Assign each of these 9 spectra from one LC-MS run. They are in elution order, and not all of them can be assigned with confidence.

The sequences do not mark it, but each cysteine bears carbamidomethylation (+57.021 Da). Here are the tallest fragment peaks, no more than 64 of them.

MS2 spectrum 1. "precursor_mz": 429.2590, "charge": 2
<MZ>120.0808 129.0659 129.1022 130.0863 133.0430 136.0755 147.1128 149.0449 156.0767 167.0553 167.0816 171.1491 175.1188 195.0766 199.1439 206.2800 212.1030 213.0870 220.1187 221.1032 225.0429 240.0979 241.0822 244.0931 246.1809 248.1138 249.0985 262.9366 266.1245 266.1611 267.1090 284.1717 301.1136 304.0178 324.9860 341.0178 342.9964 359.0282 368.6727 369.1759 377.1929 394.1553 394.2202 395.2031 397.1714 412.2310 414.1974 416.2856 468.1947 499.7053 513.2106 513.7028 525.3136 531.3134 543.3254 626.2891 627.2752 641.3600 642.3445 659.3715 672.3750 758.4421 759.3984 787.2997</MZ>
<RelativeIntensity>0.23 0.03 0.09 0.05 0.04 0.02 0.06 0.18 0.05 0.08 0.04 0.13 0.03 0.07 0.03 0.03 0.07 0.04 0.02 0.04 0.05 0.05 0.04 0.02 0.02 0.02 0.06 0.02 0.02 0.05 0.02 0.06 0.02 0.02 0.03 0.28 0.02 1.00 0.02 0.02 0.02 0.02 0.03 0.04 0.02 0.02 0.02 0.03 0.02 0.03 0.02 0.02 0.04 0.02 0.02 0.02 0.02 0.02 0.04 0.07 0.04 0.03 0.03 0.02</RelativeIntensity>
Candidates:
1) VVQDGIVK: 90%
Calculated monoisotopic mass: 856.5018 Da
Cleavages seen: 6 of 7
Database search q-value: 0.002
Protein's organism: Homo sapiens
Residues whose order the peaks leave open: G5-I6
Fragment matches:
* 129.1022 = y1-H2O
* 130.0863 = y1-NH3
* 147.1128 = y1
* 171.1491 = a2
* 199.1439 = b2
* 246.1809 = y2
* 266.1611 = y5^2
* 416.2856 = y4
* 531.3134 = y5
* 641.3600 = y6-H2O
* 642.3445 = y6-NH3
* 659.3715 = y6
* 758.4421 = y7

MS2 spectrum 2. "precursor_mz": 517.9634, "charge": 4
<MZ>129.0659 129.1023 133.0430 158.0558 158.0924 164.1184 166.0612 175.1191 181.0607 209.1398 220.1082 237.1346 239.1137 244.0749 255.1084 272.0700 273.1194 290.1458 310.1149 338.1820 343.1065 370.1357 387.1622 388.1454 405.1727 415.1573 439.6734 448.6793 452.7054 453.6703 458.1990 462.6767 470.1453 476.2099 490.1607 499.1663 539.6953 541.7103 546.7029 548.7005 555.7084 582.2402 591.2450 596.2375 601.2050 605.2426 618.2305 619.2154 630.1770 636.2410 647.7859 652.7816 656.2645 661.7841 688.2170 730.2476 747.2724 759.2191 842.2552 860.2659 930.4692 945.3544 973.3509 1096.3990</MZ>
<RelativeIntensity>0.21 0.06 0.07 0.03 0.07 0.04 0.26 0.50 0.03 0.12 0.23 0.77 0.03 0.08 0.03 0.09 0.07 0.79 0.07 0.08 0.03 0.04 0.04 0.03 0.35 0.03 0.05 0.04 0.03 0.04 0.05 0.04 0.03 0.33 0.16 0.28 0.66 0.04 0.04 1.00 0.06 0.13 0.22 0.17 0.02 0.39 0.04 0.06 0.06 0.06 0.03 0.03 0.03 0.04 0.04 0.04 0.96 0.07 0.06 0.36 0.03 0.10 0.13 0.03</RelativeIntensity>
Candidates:
1) VHTECCHGDLLE[-18.0106]CADDR: 85%
Calculated monoisotopic mass: 2067.8197 Da
Cleavages seen: 11 of 16
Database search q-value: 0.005
Protein's organism: Homo sapiens
Residues whose order the peaks leave open: V1-H2, E4-H7, G8-D9
Fragment matches:
* 133.0430 = imm. C(cam)
* 158.0924 = y1-NH3
* 175.1191 = y1
* 209.1398 = a2
* 237.1346 = b2
* 239.1137 = internal HT
* 244.0749 = internal E[-18.0106]C-CO
* 272.0700 = internal E[-18.0106]C
* 273.1194 = y2-NH3
* 290.1458 = y2
* 310.1149 = internal HGD
* 338.1820 = b3
* 343.1065 = internal E[-18.0106]CA
* 387.1622 = y3-H2O
* 388.1454 = y3-NH3
* 405.1727 = y3
* 453.6703 = b7-H2O^2
* 458.1990 = y4-H2O
* 462.6767 = b7^2
* 470.1453 = internal CHGD
* 476.2099 = y4
* 539.6953 = b9-H2O^2
* 548.7005 = b9^2
* 596.2375 = b10-H2O^2
* 605.2426 = b10^2
* 618.2305 = y5-H2O
* 619.2154 = y5-NH3
* 636.2410 = y5
* 652.7816 = b11-H2O^2
* 661.7841 = b11^2
* 730.2476 = y6-NH3
* 747.2724 = y6
* 1096.3990 = b9

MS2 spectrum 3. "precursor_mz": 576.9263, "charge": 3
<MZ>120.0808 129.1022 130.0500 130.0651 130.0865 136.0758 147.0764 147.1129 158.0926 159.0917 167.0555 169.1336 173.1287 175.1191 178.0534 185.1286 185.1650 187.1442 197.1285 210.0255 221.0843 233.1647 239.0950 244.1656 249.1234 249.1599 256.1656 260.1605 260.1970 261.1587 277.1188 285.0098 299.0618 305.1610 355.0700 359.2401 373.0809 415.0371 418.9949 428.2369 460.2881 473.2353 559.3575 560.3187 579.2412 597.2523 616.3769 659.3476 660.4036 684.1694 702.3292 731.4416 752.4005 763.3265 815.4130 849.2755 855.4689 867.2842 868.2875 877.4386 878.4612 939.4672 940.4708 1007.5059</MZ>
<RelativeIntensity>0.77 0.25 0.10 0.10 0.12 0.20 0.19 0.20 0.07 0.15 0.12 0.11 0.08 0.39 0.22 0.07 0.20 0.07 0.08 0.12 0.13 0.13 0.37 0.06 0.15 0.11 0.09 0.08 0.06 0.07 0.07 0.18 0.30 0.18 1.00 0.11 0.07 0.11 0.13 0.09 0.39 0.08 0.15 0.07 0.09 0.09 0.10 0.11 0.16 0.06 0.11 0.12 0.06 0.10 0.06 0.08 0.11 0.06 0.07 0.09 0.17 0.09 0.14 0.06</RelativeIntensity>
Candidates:
1) FSHEEIAMATVTALR, carrying an iron(III) ion in place of three protons (+52.911 Da) at an undetermined site: 90%
Protein's organism: Homo sapiens
Fragment matches:
* 120.0808 = imm. F
* 158.0926 = y1-NH3
* 175.1191 = y1
* 359.2401 = y3
* 460.2881 = y4
* 559.3575 = y5
* 660.4036 = y6
* 731.4416 = y7
* 849.2755 = b7-H2O
* 867.2842 = b7
* 868.2875 = b7 isotope

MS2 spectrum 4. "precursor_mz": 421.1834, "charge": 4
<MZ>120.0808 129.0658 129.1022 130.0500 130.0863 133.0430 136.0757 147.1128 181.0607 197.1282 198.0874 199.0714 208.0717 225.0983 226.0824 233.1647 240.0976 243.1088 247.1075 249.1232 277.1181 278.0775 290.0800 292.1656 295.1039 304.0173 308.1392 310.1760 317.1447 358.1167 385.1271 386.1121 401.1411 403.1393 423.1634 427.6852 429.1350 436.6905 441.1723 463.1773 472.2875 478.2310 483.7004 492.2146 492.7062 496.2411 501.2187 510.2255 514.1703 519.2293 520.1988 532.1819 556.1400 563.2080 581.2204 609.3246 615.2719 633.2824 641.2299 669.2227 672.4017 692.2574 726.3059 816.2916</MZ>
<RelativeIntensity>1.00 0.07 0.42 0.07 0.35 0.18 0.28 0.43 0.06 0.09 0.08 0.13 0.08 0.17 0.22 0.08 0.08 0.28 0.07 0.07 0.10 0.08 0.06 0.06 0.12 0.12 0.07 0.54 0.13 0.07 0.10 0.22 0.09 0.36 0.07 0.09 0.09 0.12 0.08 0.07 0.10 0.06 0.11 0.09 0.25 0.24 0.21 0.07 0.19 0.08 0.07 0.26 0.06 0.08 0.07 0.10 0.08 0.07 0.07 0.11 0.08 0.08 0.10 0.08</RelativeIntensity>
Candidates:
1) QNCELFEQLGEYK + an aluminium ion in place of three protons (+23.958 Da) (site open): 90%
Protein's organism: Homo sapiens
Fragment matches:
* 120.0808 = imm. F
* 129.1022 = y1-H2O
* 130.0863 = y1-NH3
* 133.0430 = imm. C(cam)
* 136.0757 = imm. Y
* 147.1128 = y1
* 225.0983 = b2-H2O
* 226.0824 = b2-NH3
* 243.1088 = b2
* 249.1232 = internal FE-CO
* 277.1181 = internal FE
* 290.0800 = internal CE
* 292.1656 = y2-H2O
* 308.1392 = y5-H2O^2
* 310.1760 = y2
* 317.1447 = y5^2
* 385.1271 = b3-H2O
* 386.1121 = b3-NH3
* 403.1393 = b3
* 436.6905 = y7-H2O^2
* 463.1773 = y3
* 510.2255 = y8-H2O^2
* 514.1703 = b4-H2O
* 519.2293 = y8^2
* 520.1988 = y4
* 532.1819 = b4
* 615.2719 = y5-H2O
* 633.2824 = y5

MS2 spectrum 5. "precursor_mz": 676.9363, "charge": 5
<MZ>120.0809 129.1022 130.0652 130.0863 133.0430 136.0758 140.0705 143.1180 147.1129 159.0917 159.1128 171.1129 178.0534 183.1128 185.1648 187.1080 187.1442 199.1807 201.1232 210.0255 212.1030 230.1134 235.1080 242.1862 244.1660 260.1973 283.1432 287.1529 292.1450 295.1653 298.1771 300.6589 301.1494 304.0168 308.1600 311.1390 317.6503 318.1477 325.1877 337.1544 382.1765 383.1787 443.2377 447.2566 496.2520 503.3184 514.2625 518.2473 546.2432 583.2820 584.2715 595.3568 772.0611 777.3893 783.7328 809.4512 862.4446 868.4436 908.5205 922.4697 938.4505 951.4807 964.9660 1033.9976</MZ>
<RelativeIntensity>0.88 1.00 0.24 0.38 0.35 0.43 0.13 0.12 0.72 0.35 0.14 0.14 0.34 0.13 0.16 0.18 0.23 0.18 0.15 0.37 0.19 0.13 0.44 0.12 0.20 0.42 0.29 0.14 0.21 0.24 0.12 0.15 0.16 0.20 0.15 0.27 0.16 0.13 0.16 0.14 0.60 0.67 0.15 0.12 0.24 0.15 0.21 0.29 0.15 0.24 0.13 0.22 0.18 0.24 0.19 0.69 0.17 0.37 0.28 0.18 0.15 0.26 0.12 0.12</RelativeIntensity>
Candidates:
1) QTIGNSCGTIGLIHAVANNQDKLGFEDGSVLK with an aluminium ion in place of three protons (+23.958 Da) (unlocalised): 40%
Fragment matches:
* 120.0809 = imm. F
* 129.1022 = y1-H2O
* 130.0863 = y1-NH3
* 133.0430 = imm. C(cam)
* 147.1129 = y1
* 212.1030 = b2-H2O
* 230.1134 = b2
* 242.1862 = y2-H2O
* 260.1973 = y2
* 325.1877 = b3-H2O
* 496.2520 = b5-H2O
* 503.3184 = y5
* 514.2625 = b5
* 583.2820 = b6-H2O
* 584.2715 = b6-NH3
* 783.7328 = y22^3
* 951.4807 = y9
* 964.9660 = y18^2

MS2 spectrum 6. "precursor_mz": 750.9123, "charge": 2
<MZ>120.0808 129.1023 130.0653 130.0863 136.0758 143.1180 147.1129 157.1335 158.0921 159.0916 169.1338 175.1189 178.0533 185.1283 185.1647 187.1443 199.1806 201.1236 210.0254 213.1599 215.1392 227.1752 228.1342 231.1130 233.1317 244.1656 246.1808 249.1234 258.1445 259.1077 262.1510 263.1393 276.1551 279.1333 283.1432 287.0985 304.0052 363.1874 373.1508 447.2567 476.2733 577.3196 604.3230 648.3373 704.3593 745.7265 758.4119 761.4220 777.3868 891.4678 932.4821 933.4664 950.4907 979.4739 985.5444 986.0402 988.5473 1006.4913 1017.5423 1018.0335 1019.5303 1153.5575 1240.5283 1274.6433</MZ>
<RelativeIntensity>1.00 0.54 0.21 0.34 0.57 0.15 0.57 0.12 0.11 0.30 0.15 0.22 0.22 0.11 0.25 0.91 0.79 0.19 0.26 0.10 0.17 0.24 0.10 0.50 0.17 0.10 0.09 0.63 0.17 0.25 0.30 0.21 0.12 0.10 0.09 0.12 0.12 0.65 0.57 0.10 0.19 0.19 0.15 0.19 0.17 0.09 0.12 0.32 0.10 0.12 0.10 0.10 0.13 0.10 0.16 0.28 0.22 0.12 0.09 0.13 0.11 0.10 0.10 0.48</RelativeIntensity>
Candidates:
1) ILGGGDGGILCEIVK: 90%
Calculated monoisotopic mass: 1499.8018 Da
Cleavages seen: 6 of 14
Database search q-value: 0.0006
Protein's organism: Homo sapiens
Residues whose order the peaks leave open: G3-D6, G7-I9, C11-I13
Fragment matches:
* 129.1023 = y1-H2O
* 130.0863 = y1-NH3
* 147.1129 = y1
* 199.1806 = a2
* 227.1752 = b2
* 228.1342 = internal LGG
* 246.1808 = y2
* 287.0985 = internal GGGD
* 648.3373 = y5
* 761.4220 = y6
* 988.5473 = y9
* 1274.6433 = y13

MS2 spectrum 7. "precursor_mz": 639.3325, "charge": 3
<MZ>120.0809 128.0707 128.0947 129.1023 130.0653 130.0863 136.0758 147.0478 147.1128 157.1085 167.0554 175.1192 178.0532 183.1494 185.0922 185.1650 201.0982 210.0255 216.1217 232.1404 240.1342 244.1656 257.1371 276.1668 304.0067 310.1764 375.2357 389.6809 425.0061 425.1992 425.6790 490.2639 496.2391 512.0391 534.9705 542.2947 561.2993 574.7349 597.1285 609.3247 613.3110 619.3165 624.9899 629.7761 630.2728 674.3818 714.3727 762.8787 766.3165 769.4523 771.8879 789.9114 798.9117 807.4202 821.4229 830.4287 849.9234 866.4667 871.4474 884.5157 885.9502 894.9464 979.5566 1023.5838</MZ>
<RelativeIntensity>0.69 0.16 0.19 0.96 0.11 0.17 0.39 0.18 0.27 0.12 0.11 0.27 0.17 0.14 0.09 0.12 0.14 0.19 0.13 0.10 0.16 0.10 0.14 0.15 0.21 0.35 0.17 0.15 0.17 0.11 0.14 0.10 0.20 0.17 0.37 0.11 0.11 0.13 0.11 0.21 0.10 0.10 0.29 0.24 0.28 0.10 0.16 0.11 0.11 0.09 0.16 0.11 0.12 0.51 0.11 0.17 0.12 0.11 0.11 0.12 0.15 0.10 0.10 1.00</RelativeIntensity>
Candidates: unassigned

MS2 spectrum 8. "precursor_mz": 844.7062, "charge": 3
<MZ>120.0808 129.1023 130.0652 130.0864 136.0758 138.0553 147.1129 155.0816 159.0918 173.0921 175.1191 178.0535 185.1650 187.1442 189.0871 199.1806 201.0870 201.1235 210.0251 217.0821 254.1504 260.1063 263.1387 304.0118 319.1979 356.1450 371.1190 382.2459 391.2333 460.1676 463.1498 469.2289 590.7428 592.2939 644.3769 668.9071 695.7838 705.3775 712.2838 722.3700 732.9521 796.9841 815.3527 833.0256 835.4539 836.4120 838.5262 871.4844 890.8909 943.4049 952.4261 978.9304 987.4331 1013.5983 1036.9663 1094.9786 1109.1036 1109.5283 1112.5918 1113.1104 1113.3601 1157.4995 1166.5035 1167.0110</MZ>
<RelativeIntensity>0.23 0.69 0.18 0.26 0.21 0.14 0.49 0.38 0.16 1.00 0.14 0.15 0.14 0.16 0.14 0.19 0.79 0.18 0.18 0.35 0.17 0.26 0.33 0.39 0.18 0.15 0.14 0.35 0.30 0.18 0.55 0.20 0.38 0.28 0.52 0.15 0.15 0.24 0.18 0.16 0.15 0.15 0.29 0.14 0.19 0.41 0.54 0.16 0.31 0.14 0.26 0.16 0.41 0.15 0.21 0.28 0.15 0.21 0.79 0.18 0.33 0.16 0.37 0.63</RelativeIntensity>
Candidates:
1) AEGSDVANAVLDGADCIMLSGETAK, carrying a potassium ion in place of a proton (+37.956 Da) at an undetermined site: 40%
Fragment matches:
* 129.1023 = y1-H2O
* 130.0864 = y1-NH3
* 147.1129 = y1
* 173.0921 = a2
* 201.0870 = b2
* 201.1235 = y2-NH3
* 319.1979 = y3
* 460.1676 = b5
* 592.2939 = y6
* 695.7838 = y13^2
* 705.3775 = y7
* 815.3527 = b9
* 836.4120 = y8
* 943.4049 = y18-NH3^2
* 978.9304 = y19-NH3^2
* 987.4331 = y19^2
* 1036.9663 = y20^2
* 1109.5283 = y10
* 1157.4995 = y23-H2O^2
* 1166.5035 = y23^2
* 1167.0110 = y23^2 isotope

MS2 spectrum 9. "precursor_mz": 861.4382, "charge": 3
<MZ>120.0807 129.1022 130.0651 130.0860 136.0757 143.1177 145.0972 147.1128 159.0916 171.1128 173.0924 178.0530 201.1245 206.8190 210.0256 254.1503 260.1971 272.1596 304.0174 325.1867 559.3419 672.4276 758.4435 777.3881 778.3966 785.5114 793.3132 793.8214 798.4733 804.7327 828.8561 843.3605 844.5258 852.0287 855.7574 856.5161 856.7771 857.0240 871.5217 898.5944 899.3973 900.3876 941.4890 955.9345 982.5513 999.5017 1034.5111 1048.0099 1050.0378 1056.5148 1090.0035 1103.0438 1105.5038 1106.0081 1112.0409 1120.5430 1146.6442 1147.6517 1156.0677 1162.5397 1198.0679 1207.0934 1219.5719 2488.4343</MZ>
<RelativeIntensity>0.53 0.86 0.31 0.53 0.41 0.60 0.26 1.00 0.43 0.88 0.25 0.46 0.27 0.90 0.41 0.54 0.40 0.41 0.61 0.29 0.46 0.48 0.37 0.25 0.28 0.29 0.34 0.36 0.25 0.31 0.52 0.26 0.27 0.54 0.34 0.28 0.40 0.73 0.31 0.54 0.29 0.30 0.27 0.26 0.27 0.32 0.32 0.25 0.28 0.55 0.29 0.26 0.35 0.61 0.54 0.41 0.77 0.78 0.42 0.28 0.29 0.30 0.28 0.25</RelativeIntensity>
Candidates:
1) VATAQDDITGDGTTSNVLIIGELLK + a potassium ion in place of a proton (+37.956 Da) (site open): 40%
Fragment matches:
* 129.1022 = y1-H2O
* 130.0860 = y1-NH3
* 143.1177 = a2
* 147.1128 = y1
* 171.1128 = b2
* 254.1503 = b3-H2O
* 260.1971 = y2
* 272.1596 = b3
* 325.1867 = b4-H2O
* 559.3419 = y5
* 672.4276 = y6
* 785.5114 = y7
* 804.7327 = y23^3
* 855.7574 = prec-NH3^3
* 898.5944 = y8
* 941.4890 = y18^2
* 1048.0099 = y20-NH3^2
* 1056.5148 = y20^2
* 1112.0409 = y21-NH3^2
* 1120.5430 = y21^2
* 1156.0677 = y22^2
* 1198.0679 = y23-NH3^2

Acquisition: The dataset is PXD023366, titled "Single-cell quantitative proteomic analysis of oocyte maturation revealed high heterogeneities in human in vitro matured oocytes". Sample origin: Homo sapiens. Experimental condition: material: oocyte (single cell); time: germinal vesicle stage; treatment: none (immature). Protein digestion was performed with trypsin. How were the spectra acquired? On Q Exactive HF, using HCD.